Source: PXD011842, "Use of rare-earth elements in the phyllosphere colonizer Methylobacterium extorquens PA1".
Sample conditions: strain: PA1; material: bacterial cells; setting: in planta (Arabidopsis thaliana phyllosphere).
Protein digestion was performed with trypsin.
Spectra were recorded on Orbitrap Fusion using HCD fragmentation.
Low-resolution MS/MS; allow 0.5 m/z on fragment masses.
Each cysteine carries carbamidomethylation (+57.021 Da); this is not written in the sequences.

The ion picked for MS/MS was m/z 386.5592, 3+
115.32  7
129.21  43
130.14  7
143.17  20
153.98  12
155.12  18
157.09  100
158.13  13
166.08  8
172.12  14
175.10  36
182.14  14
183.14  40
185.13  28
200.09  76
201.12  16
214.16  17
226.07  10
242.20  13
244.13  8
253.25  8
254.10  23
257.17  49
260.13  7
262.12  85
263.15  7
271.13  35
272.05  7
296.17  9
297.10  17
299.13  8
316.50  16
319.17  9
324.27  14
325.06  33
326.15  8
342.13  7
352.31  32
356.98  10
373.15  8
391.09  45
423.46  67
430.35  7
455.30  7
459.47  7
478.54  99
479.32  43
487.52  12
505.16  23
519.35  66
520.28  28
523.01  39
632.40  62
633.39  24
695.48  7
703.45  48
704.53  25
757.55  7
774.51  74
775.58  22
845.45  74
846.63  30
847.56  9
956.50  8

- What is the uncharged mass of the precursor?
  That works out to 1156.656 Da: (m/z − 1.00728) × 3.

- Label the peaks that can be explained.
  175.10 y1, 262.12 y2, 391.09 y3, 519.35 y4, 260.13 y4^2+, 632.40 y5, 316.50 y5^2+, 703.45 y6, 352.31 y6^2+, 774.51 y7, 845.45 y8, 423.46 y8^2+, 487.52 y9^2+, 523.01 y10^2+, 185.13 b2, 455.30 b5, 244.13 y2-H2O, 373.15 y3-H2O, 956.50 y9-NH3, 296.17 b3-NH3, 157.09 a2 or y1-H2O, 520.28 y4 iso1, 633.39 y5 iso1, 704.53 y6 iso1, 775.58 y7 iso1, 846.63 y8 iso1

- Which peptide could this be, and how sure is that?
  LAQAAALKESR
Match confidence: very strong